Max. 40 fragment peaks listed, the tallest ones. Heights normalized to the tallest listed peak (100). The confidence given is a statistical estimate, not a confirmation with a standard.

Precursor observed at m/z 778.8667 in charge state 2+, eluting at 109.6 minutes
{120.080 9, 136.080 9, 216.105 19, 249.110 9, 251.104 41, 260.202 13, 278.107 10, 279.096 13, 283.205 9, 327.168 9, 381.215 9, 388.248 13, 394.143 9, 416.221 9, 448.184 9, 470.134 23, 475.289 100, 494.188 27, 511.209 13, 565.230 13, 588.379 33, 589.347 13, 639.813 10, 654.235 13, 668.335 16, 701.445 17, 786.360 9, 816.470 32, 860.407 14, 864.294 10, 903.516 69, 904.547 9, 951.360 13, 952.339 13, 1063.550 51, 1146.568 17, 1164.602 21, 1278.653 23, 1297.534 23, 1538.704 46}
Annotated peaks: a2 at 251.104; y2 at 260.202; b2 at 279.096; y3 at 388.248; y4 at 475.289; b4 at 494.188; y5 at 588.379; y11++ at 639.813; y6 at 701.445; y7 at 816.470; y8 at 903.516; b8-H2O at 951.360; b8-NH3 at 952.339; y9 at 1063.550; y10-H2O at 1146.568; y10 at 1164.602; y11 at 1278.653; b11 at 1297.534
Possible identities:
#1 DYNTC[Carbamidomethyl]SDLLSQLK, probability 0.99
Modifications: carbamidomethylation on C5
Chemical formula: C65H105N17O25S
Intensity explained: 65%
Cleavages seen: 10 of 12
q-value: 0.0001
Residues whose order the peaks leave open: D1-Y2, L12-K13

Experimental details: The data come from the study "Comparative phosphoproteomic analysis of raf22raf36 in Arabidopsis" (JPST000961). Sample source (organism): Arabidopsis thaliana. The study examines how the Raf-like kinases Raf36 and Raf22, which act downstream of SnRK2 kinases, shape abscisic acid (ABA) signalling in Arabidopsis. Phosphoproteomes of wild-type and raf22raf36-1 double mutant plants were compared to find proteins phosphorylated downstream of these kinases. The digesting enzyme was trypsin. For these measurements the instrument was TripleTOF 5600.